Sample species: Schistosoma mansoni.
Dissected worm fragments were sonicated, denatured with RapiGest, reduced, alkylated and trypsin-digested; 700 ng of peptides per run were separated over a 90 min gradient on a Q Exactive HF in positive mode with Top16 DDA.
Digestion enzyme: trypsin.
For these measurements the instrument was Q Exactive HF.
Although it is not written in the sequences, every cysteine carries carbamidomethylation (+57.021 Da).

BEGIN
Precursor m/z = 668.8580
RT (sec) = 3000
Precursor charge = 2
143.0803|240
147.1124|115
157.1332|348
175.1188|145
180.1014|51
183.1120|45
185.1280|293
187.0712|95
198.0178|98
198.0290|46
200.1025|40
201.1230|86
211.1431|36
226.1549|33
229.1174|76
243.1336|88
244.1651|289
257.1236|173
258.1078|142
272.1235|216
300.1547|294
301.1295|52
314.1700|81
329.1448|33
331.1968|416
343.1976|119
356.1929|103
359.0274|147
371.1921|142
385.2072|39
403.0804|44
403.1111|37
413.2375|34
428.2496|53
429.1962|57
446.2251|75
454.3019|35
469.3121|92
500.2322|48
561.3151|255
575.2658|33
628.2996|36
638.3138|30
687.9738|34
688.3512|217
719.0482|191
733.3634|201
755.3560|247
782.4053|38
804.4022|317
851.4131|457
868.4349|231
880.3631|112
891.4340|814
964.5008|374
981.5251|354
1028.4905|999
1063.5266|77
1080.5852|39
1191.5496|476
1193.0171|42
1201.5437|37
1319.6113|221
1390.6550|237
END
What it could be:
- AANVLLSYSGDVK (firm, 99%)
Chemical formula: C59H97N15O20
Calculated mass: 1335.7034 Da
Cleavages seen: 6 of 12
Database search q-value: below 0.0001
From protein: non-specific serine/threonine protein kinase (G4VR95)
Precursor neutral mass: 1335.701 Da
Residues whose order the peaks leave open: S7-V12
Interpreted peaks: 143.0803 = b2+ | 147.1124 = y1+ | 257.1236 = b3+ | 272.1235 = internal-GDV | 343.1976 = y3-H2O+ | 356.1929 = b4+ | 755.3560 = y7+ | 851.4131 = y8-NH3+ | 868.4349 = y8+ | 964.5008 = y9-NH3+ | 981.5251 = y9+ | 1080.5852 = y10+
Probable second peptide in the scan: IADALEAQYHSAGDCIIR [z=3] - 175.1188 = y1+ | 185.1280 = b2+ | 300.1547 = b3+ | 371.1921 = b4+ | 561.3151 = y4+ | 733.3634 = y6+ | 804.4022 = y7+ | 891.4340 = y8+ | 1028.4905 = y9+ | 1191.5496 = y10+ | 1319.6113 = y11+ | 1390.6550 = y12+